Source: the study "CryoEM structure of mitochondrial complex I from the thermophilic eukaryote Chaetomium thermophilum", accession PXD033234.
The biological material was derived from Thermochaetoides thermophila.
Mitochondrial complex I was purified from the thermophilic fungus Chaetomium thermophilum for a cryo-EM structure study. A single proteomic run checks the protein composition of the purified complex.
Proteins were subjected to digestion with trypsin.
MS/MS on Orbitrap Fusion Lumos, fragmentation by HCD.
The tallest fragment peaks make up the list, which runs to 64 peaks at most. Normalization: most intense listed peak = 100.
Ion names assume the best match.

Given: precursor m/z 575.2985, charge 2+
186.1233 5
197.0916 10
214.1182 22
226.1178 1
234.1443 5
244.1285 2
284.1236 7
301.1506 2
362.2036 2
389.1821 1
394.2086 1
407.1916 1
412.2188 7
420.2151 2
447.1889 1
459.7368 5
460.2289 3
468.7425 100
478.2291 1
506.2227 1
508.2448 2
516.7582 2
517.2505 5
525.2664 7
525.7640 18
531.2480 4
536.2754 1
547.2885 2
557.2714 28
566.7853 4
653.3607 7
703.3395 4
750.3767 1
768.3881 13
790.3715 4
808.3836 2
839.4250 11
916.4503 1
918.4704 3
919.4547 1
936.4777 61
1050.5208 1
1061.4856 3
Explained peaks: 234.14 y2 +SK, 362.20 y3 +Q, 525.27 y4 +Y, 653.36 y5 +K, 768.39 y6 +D, 839.43 y7 +A, 420.22 y7^2, 936.48 y8 +P, 468.74 y8^2, 1050.52 y9 +N, 525.76 y9^2, 214.12 b2 +VN, 916.45 b8, 508.24 y4-NH3, 750.38 y6-H2O, 918.47 y8-H2O, 919.45 y8-NH3, 459.74 y8-H2O^2, 460.23 y8-NH3^2, 516.76 y9-H2O^2, 517.25 y9-NH3^2, 197.09 b2-NH3, 186.12 a2, 566.79 parent-NH3^2, 244.13 int(DK), 284.12 int(PAD), 407.19 int(DKY), 412.22 int(PADK), 478.23 int(ADKY), 703.34 int(PADKYQ)
Interpretation: VNPADKYQSK
Confidence: very high, 99%
Modifications: none | Elemental formula: C50H80N14O17 | Theoretical neutral mass: 1148.5826 Da | Precursor error: -0.1 ppm | Matched intensity: 86% | Backbone bonds with an ion: 8 of 9 | From protein: NADH-ubiquinone oxidoreductase 30.4 kDa subunit-like protein (CTHT_0043400, G0S8U1) | Protein positions: 70-79 | Measured neutral mass: 1148.582 Da | Peptide ends: one end was not made by the enzyme | Order not fixed by the main ion series: S9-K10